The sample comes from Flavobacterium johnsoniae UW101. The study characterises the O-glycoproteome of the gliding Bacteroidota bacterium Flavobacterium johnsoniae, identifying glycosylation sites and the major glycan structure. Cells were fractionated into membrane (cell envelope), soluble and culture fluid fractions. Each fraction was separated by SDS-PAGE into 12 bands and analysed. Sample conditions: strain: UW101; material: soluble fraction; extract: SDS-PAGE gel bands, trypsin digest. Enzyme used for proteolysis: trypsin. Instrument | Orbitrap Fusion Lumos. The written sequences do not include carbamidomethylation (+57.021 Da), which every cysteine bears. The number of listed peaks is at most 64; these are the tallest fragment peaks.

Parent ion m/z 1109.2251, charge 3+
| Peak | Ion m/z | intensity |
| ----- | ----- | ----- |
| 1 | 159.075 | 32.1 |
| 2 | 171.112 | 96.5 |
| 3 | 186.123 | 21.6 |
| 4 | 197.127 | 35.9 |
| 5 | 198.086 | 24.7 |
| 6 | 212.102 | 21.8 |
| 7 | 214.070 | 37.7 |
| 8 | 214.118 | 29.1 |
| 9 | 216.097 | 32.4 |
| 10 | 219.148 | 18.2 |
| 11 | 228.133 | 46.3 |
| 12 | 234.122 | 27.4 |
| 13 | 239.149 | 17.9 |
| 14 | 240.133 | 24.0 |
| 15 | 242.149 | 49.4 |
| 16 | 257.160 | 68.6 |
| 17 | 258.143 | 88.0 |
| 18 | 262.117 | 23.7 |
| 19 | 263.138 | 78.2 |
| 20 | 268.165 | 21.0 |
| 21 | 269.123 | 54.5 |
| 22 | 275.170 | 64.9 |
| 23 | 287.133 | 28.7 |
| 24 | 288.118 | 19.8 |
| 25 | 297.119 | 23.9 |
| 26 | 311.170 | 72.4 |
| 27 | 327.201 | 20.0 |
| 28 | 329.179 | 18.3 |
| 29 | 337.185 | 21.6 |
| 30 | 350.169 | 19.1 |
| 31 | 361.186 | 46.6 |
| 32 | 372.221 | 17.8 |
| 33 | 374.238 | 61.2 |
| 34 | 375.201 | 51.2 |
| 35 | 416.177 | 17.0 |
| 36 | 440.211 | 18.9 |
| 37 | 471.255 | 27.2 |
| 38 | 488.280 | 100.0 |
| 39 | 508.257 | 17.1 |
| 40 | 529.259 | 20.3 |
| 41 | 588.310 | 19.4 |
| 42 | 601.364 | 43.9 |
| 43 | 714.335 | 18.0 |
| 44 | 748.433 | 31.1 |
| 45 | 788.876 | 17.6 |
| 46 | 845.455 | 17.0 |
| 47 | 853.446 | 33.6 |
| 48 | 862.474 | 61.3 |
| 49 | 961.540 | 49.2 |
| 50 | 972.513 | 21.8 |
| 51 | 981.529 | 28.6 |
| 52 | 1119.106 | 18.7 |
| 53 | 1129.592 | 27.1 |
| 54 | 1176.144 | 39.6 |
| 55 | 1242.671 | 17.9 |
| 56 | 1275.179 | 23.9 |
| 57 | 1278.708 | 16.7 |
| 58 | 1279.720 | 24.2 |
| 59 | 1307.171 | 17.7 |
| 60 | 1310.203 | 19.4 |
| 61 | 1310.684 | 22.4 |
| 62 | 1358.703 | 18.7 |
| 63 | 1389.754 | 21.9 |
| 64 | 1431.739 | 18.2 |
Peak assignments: 159.08: internal AS; 171.11: b(2); 186.12: internal VN-CO; 198.09: internal GAS-H2O; 214.12: internal VN; 216.10: internal GAS; 228.13: internal LN; 234.12: internal NF-CO; 242.15: b(3); 257.16: y(2)-H2O; 258.14: y(2)-NH3; 262.12: internal NF; 275.17: y(2); 287.13: internal GASA; 288.12: internal SAE; 311.17: b(4)-H2O; 327.20: internal LNV; 329.18: b(4); 361.19: internal FVN; 374.24: y(3); 375.20: internal NFL; 471.26: y(4)-NH3; 488.28: y(4); 529.26: b(6); 601.36: y(5); 714.34: b(8); 748.43: y(6); 845.46: y(7)-NH3; 862.47: y(7); 961.54: y(8); 972.51: y(17)-NH3 2+; 1119.11: y(19) 2+; 1278.71: y(11); 1279.72: y(11) 13C; 1389.75: y(12)-NH3
Top candidate: LGASAENAM(ox)DLYLRPETAQGIFVNFLNVQK
Certainty: 0.90
Alternative assignments: none
Molecular formula: C148H233N39O46S; Calculated mass: 3324.6813 Da; Backbone bonds with an ion: 14 of 29; Species: Flavobacterium johnsoniae; Precursor neutral mass: 3324.653 Da